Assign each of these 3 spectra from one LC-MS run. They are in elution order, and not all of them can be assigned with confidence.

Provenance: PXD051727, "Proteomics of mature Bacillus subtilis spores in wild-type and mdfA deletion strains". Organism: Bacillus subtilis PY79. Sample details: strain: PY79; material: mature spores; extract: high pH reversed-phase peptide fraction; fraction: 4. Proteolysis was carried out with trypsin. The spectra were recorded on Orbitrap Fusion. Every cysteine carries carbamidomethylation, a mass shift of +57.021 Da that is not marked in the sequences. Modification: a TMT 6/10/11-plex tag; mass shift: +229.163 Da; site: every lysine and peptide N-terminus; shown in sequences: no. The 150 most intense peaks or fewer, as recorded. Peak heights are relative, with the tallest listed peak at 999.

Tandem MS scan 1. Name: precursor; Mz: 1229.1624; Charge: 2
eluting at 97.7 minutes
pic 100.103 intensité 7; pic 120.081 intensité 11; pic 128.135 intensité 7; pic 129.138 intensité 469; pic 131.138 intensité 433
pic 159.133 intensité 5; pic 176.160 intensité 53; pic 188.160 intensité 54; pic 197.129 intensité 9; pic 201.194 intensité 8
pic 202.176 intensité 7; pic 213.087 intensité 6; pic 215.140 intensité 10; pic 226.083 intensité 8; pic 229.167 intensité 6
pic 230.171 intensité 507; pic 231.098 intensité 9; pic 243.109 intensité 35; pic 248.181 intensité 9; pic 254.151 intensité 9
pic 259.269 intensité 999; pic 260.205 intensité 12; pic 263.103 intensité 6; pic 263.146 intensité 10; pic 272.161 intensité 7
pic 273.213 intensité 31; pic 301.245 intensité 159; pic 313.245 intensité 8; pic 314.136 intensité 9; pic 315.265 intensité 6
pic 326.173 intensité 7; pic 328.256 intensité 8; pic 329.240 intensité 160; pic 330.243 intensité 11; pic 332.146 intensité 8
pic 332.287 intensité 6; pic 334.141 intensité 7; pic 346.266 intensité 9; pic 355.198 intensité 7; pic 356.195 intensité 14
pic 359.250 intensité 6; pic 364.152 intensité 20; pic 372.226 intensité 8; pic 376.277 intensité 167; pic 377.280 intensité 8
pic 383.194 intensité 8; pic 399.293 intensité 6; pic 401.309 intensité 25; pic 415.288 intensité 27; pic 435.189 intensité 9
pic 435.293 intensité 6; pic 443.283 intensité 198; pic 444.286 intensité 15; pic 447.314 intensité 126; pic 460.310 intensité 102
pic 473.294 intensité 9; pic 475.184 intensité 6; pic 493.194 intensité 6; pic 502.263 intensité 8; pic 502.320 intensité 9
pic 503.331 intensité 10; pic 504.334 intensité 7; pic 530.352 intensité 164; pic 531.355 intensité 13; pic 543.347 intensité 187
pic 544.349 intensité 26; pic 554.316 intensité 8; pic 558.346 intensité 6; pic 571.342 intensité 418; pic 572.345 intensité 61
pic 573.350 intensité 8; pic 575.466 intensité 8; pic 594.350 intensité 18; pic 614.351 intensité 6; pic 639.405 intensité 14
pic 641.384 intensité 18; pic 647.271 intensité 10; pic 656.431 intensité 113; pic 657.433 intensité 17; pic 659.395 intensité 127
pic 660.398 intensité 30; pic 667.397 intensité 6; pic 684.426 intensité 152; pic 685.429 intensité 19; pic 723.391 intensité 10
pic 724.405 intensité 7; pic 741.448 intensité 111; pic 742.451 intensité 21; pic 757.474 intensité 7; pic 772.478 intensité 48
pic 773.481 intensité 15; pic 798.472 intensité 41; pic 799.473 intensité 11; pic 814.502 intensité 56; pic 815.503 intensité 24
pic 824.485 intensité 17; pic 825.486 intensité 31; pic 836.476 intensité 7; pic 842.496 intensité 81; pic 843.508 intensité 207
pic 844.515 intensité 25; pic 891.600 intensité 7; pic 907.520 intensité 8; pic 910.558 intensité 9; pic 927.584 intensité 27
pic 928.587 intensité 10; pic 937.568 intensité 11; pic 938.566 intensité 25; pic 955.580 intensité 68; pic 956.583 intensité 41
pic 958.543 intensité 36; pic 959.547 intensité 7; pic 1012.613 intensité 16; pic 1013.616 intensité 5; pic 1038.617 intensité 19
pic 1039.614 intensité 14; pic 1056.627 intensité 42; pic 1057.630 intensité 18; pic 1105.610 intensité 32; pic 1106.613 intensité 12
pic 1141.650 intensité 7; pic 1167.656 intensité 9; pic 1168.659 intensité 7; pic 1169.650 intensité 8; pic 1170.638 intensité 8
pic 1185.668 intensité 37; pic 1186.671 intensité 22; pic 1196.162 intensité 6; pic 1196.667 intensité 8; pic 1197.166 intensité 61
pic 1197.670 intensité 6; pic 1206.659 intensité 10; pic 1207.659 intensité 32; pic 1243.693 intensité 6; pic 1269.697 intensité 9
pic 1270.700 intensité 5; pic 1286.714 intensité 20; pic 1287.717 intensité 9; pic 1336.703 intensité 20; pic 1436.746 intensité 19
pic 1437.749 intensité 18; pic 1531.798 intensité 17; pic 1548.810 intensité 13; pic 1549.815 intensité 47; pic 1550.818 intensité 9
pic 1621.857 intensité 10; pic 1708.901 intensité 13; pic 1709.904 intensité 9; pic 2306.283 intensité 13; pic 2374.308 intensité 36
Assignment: VNQIGTLTETFDAIEM(ox)AK selected as M+2, 99%
Mods: oxidation on M16; Order not fixed by the main ion series: F11-D12
Assignments: F immonium 120.081, reporter ion 128.135, reporter ion 129.138, reporter ion 131.138, internal TL-H2O 197.129, internal TE-H2O 213.087, internal TL 215.140, cleaved tag 230.171, internal TE 231.098, internal NQ 243.109, internal IGT-H2O 254.151, internal FD 263.103, internal IGT 272.161, a1 301.245, internal TET-H2O 314.136, b1 329.240, b1 13C 330.243, internal TET 332.146, internal FDA 334.141, internal NQI 356.195, y1-NH3 359.250, internal TFD 364.152, y1 376.277, y1 13C 377.280, a2 415.288, internal TFDA 435.189, b2 443.283, b2 13C 444.286, y2 447.314, internal ETFD 493.194, y3-CH4SO 530.352, y3-CH4SO 13C 531.355, a3 543.347, a3 13C 544.349, b3-NH3 554.316, b3 571.342, b3 13C 572.345, b3 13C2 573.350, y3 594.350, a4 656.431, a4 13C 657.433, y4-CH4SO 659.395, y4-CH4SO 13C 660.398, b4-NH3 667.397, b4 684.426, b4 13C 685.429, y4 723.391, b5 741.448, b5 13C 742.451, y5-CH4SO 772.478, y5-CH4SO 13C 773.481, a6 814.502, a6 13C 815.503, b6-H2O 824.485, b6-H2O 13C 825.486, y5 836.476, b6 842.496, y6 907.520, a7 927.584, a7 13C 928.587, b7-H2O 937.568, b7-H2O 13C 938.566, b7 955.580, b7 13C 956.583, y7-CH4SO 958.543, y7-CH4SO 13C 959.547, b8-H2O 1038.617, b8-H2O 13C 1039.614, b8 1056.627, b8 13C 1057.630, y8-CH4SO 1105.610, y8-CH4SO 13C 1106.613, b9-H2O 1167.656, b9-H2O 13C 1168.659, b9 1185.668, b9 13C 1186.671, precursor-CH4SO^2+ 1196.162, precursor-CH4SO^2+ 13C 1196.667, precursor-CH4SO^2+ 13C2 1197.166, precursor-CH4SO^2+ 13C3 1197.670, y9-CH4SO 1206.659, y9-CH4SO 13C 1207.659, b10-NH3 1269.697, b10-NH3 13C 1270.700, b10 1286.714, b10 13C 1287.717, y11-CH4SO 1436.746, y11-CH4SO 13C 1437.749, b12-NH3 1531.798, b12 1548.810, b12 13C 1549.815, b12 13C2 1550.818

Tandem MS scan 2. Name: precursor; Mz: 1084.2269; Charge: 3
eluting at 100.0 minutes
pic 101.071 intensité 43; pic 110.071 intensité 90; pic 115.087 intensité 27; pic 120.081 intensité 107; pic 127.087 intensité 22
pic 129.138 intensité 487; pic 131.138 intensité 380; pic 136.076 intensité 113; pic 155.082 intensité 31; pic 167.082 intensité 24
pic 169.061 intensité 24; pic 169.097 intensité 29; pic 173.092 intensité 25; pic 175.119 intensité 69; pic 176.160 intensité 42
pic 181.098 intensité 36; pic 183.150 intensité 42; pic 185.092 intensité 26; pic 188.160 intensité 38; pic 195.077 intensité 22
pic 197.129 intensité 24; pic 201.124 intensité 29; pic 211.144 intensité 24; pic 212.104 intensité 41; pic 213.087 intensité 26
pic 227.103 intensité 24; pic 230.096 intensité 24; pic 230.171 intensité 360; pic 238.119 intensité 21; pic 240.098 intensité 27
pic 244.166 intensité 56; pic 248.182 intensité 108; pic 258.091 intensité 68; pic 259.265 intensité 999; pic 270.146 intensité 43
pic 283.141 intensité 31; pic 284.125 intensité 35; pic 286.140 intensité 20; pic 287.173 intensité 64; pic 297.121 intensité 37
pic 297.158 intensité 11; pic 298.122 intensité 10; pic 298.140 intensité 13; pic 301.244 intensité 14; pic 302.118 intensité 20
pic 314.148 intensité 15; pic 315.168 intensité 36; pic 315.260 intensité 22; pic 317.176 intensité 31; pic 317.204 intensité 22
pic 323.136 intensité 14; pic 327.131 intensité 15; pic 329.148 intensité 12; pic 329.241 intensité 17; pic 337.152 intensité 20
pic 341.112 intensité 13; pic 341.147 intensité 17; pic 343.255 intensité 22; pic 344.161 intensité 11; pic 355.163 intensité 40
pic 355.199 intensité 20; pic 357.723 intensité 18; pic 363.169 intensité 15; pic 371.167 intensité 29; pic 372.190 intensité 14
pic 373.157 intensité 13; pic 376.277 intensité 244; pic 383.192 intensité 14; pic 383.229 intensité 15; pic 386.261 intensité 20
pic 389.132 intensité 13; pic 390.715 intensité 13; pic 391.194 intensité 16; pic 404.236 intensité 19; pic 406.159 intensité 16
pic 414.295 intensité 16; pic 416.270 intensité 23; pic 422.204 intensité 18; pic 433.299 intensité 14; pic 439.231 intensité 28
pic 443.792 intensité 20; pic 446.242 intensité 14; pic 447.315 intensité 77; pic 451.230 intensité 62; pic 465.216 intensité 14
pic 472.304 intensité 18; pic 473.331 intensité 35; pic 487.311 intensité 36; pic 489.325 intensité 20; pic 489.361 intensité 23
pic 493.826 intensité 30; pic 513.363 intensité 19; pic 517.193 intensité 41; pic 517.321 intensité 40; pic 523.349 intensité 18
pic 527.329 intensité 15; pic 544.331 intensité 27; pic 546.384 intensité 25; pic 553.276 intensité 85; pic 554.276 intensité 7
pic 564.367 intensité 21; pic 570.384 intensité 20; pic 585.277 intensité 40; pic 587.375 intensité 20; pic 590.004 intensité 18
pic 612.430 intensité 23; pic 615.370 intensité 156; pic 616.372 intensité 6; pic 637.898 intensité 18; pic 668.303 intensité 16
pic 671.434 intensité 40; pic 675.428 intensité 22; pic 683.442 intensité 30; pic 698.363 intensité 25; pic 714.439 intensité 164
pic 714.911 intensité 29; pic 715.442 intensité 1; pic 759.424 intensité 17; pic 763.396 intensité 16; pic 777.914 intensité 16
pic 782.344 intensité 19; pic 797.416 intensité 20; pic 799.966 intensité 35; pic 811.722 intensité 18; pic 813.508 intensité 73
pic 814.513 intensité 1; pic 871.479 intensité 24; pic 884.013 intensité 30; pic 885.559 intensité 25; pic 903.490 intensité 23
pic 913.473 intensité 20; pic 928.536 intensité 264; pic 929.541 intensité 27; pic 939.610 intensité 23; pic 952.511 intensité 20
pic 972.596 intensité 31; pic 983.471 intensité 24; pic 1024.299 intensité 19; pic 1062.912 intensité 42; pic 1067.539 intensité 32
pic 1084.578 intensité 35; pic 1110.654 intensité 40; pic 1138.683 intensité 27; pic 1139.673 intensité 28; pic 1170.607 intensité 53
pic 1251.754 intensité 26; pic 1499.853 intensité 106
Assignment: SVAGAVVDPLLPCMQVSELASLNN(deam)NTYR selected as M+2, 55%; or SVAGAVVDPLLPCMQVSELASLN(deam)NNTYR selected as M+2, 20%; or SVAGAVVDPLLPCMQVSELASLNNNTYR selected as M+3, 10%
Assignments for the first candidate: Q immonium 101.071, reporter ion 129.138, reporter ion 131.138, Y immonium 136.076, y1 175.119, cleaved tag 230.171, internal QVS-H2O 297.158, internal QVS 315.168, b1 317.204, internal PCM 389.132, b2 416.270, y3-NH3 422.204, y3 439.231, b3 487.311, internal PCMQ 517.193, b4 544.331, y4 553.276, y4 13C 554.276, a5 587.375, b5 615.370, b5 13C 616.372, y5 668.303, b6 714.439, b6 13C 715.442, y6 782.344, b7 813.508, b7 13C 814.513, b8 928.536, b8 13C 929.541, b10 1138.683, b11 1251.754

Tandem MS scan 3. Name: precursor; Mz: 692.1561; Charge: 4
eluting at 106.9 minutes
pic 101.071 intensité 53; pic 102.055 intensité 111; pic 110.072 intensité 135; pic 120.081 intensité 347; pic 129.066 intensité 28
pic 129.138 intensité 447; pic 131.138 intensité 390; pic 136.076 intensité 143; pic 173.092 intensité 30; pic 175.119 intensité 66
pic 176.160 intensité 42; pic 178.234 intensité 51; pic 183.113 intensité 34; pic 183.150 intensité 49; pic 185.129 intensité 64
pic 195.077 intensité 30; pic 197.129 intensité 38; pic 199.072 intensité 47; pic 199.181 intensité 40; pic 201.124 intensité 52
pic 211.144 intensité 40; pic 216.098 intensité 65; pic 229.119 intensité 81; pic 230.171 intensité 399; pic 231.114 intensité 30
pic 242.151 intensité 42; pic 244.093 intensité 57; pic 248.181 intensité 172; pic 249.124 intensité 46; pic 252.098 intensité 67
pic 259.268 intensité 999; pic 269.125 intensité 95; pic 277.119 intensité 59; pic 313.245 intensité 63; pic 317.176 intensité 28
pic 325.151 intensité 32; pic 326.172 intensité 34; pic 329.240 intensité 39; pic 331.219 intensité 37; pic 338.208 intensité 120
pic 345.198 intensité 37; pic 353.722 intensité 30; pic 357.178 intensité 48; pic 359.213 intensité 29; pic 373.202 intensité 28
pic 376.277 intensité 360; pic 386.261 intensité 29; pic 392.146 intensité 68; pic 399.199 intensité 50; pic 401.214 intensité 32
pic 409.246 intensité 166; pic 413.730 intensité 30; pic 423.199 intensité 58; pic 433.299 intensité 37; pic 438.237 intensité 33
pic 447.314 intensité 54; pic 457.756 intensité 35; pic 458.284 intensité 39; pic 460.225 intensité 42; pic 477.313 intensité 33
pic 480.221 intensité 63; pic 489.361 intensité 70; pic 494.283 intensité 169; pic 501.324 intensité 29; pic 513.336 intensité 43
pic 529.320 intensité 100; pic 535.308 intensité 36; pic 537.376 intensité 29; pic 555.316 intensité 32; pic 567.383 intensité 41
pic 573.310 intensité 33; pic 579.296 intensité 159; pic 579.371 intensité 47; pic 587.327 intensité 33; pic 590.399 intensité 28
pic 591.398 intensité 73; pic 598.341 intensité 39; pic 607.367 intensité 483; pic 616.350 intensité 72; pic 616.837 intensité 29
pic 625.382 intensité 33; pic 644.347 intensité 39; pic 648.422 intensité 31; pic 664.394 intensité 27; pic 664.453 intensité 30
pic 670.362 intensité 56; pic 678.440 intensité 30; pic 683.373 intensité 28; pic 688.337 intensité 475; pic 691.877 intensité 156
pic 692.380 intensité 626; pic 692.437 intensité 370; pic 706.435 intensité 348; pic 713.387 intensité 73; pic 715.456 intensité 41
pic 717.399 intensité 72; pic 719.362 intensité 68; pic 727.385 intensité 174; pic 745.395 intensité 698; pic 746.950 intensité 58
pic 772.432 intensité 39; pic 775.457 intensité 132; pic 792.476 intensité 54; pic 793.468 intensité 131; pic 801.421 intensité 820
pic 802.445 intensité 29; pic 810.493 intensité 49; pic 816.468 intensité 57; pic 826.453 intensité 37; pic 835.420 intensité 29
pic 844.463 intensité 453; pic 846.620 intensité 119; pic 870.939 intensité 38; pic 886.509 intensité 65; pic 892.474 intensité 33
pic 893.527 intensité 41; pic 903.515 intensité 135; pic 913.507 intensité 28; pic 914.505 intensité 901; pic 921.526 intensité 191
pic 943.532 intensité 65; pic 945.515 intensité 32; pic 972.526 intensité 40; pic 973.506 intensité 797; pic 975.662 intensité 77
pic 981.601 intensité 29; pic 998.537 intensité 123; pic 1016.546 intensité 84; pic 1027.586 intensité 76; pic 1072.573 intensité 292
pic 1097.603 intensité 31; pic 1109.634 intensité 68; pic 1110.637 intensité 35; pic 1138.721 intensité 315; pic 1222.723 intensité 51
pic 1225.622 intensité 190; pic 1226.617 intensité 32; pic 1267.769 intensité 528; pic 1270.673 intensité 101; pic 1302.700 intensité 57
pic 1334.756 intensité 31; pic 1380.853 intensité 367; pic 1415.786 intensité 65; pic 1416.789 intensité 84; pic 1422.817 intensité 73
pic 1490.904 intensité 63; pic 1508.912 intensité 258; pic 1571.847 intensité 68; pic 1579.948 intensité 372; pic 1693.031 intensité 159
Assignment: EGISEVEVLAQIEYELKK selected as M+1, 99%
Mods: only the fixed ones; Order not fixed by the main ion series: G2-I3, L16-K17
Assignments: Q immonium 101.071, E immonium 102.055, reporter ion 129.138, reporter ion 131.138, Y immonium 136.076, cleaved tag 230.171, a1 331.219, b1 359.213, y1 376.277, a3 501.324, b3 529.320, b4-H2O 598.341, b4 616.350, y6-H2O^2+ 625.382, a5 717.399, b5-H2O 727.385, b5 745.395, a6 816.468, b6-H2O 826.453, b6 844.463, y3 846.620, a7 945.515, b7 973.506, y4 975.662, b8 1072.573, y15-H2O^2+ 1109.634, y5 1138.721, y6 1267.769, y7 1380.853, y8-H2O 1490.904, y8 1508.912, y9 1579.948, y10 1693.031